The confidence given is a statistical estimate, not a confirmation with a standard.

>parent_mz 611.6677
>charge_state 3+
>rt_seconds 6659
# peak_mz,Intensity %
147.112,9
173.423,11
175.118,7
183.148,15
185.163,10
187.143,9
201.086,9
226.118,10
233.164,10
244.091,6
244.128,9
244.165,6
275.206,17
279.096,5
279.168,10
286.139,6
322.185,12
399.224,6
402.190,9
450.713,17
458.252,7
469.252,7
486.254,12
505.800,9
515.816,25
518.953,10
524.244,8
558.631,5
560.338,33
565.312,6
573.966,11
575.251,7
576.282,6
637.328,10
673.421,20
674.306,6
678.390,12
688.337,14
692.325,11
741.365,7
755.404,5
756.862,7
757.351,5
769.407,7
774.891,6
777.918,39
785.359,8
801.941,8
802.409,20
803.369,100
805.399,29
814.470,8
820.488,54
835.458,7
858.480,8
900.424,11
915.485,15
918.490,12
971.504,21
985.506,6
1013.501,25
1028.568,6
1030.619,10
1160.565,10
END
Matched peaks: 279.096 (b2), 279.168 (y2), 286.139 (DGL internal), 399.224 (DGLL internal), 458.252 (y7^2+), 524.244 (KEEH internal), 674.306 (y5), 692.325 (b6), 769.407 (b13-NH3^2+), 777.918 (b13^2+), 802.409 (y6), 805.399 (b7), 835.458 (y14^2+), 915.485 (y7), 918.490 (b8), 1028.568 (y8)
Top hit: YDKDGLLILKEEHFI
Reliability: fairly confident, 90%
Also possible: none in contention
Modifications: none; Calculated monoisotopic mass: 1831.9720 Da; Mass error: +5.1 ppm; Share of listed intensity explained: 23%; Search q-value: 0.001; Neutral mass: 1831.981 Da; Residues the ladder does not order: K3-L6, E11-H13, F14-I15

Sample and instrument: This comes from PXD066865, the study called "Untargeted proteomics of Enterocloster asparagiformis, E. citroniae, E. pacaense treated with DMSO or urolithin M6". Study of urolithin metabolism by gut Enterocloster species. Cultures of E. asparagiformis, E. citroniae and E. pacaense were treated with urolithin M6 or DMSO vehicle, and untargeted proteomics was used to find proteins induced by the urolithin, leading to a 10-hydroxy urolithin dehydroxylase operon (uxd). The sample: material: cell lysate; treatment: vehicle (DMSO); time: 4 h. Digestion was done with trypsin. The data come from Orbitrap Fusion.